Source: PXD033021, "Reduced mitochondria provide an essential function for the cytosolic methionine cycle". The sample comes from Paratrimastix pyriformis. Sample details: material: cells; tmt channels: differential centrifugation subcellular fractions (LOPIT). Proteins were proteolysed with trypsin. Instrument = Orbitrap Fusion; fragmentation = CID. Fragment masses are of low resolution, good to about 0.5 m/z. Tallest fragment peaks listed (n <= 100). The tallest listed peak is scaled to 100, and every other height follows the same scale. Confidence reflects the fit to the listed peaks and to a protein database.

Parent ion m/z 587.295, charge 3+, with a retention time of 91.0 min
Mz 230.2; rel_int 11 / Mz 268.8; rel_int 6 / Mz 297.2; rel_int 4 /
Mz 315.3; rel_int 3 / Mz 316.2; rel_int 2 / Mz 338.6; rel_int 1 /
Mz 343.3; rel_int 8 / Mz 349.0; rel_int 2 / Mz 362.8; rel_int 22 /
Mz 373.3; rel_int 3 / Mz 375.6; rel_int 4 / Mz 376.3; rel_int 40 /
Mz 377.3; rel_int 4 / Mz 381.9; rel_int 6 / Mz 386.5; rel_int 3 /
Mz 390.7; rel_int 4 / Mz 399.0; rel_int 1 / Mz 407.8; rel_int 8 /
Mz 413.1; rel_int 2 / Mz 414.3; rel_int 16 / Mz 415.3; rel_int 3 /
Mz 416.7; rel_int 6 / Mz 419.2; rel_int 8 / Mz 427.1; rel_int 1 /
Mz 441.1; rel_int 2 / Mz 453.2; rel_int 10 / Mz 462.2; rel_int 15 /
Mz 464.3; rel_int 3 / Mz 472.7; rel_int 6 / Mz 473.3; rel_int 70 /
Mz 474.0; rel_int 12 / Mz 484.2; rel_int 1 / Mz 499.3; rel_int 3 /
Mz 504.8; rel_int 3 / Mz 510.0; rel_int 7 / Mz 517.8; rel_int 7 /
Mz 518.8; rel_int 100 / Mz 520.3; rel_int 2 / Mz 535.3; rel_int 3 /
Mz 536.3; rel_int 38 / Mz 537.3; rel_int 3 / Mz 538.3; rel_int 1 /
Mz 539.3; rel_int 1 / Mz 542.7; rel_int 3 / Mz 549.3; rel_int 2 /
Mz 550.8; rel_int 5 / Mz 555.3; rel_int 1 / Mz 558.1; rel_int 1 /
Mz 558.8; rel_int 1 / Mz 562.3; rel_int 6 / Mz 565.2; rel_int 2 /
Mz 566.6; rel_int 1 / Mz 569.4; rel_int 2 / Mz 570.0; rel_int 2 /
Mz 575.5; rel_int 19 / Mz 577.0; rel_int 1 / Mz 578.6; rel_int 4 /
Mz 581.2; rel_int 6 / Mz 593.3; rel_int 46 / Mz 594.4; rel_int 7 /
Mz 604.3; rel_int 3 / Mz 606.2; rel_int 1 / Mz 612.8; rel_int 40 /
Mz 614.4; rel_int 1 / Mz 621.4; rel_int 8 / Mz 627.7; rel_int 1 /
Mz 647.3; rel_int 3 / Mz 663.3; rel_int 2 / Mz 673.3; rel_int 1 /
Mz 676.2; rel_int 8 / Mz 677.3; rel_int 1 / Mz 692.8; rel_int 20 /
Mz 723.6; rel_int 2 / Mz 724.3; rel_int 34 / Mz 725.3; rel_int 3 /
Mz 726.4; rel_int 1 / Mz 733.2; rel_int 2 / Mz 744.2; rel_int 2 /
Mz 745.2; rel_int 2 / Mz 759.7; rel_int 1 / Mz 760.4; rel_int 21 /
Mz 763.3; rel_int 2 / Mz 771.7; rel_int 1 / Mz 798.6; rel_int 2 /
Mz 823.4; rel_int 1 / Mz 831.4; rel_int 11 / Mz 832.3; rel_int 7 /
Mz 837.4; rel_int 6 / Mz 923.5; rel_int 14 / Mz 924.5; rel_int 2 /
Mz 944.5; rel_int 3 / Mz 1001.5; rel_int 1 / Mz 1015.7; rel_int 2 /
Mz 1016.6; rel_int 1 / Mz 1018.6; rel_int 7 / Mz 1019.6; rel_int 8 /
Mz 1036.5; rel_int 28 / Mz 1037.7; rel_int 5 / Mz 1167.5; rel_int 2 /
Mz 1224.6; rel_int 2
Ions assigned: 297.2 (y3++), 362.8 (y4++), 376.3 (y1), 377.3 (y1 iso1), 419.2 (y5++), 453.2 (b7-H2O++), 462.2 (b7++), 499.3 (y6++), 518.8 (b8++), 536.3 (y2), 537.3 (y2 iso1), 542.7 (y7++), 562.3 (b4), 575.5 (b9-H2O++), 593.3 (y3), 594.4 (y3 iso1), 612.8 (b10++), 692.8 (b11++), 724.3 (y4), 725.3 (y4 iso1), 763.3 (b6), 837.4 (y5), 923.5 (b7), 924.5 (b7 iso1), 1036.5 (b8), 1037.7 (b8 iso1), 1167.5 (b9), 1224.6 (b10)
Leading candidate: (tmt)-GGAFNSC(cam)LMGC(cam)K(tmt)
Match confidence: 99%
Other contenders: -
Monoisotopic mass: 1758.8621 Da | Share of listed intensity explained: 59% | Order not shown by the fragments: G1-F4